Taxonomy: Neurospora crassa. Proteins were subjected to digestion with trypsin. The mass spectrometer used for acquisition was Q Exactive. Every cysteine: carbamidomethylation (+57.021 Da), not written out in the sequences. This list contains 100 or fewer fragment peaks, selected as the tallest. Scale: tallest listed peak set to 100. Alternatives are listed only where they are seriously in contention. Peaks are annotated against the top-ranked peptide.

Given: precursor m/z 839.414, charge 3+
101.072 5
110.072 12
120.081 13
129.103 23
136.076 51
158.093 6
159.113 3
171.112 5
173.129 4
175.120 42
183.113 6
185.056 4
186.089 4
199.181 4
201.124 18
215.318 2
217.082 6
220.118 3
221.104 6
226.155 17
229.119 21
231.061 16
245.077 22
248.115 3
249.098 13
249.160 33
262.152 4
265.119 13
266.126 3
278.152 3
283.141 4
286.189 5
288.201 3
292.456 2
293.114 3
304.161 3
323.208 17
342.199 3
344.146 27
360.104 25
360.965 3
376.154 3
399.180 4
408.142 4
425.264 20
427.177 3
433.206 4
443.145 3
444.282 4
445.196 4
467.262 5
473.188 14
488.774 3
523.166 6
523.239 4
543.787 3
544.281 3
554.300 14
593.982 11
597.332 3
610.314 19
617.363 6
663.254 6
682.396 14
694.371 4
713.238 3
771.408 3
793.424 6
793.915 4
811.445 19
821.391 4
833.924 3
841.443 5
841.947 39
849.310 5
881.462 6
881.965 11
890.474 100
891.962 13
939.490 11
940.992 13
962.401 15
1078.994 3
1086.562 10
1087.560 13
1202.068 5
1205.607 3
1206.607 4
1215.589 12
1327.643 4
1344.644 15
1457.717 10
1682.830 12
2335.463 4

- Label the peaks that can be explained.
  y(1) = 175.120, y(2) = 288.201, y(3) = 425.264, y(4) = 554.300, y(5) = 682.396, y(6) = 811.445, y(7) = 939.490, y(8) = 1086.562, y(8)(2+) = 543.787, y(9) = 1215.589, y(10) = 1344.644, y(11) = 1457.717, y(12)(2+) = 793.424, y(13)(2+) = 841.947, y(14)(2+) = 890.474, y(15)(2+) = 940.992, y(19)(2+) = 1202.068, b(2) = 229.119, b(3) = 344.146, b(4) = 473.188, y(1)-NH3 = 158.093, y(10)-NH3 = 1327.643, y(14)-H2O(2+) = 881.462, y(14)-NH3(2+) = 881.965, a(2) = 201.124, int DE-CO = 217.082, int PK = 226.155, int DD = 231.061, int DE = 245.077, int YT = 265.119, int EY = 293.114, int PPK = 323.208, int DDE = 360.104, int DEY = 408.142, int DDEY = 523.166, int PPKIEE = 694.371, Q immonium = 101.072, H immonium = 110.072, F immonium = 120.081, Y immonium = 136.076, y(8)+i = 1087.560

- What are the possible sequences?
  1. IDDEYTPPKIEEFQEKEHLR [high, 99%]

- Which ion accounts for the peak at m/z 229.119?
  m/z 229.119: b(2), the first 2 residues (ID), charge 1+.

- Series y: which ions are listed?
  y1, y2, y3, y4, y5, y6, y7, y8, y9, y10, y11, y12, y13, y14, y15 and y19.

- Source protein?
  Eukaryotic translation initiation factor 3 subunit B (prt-1, Q7S464), residues 138 to 157.

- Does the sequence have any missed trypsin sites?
  2 missed, following K9 and K16.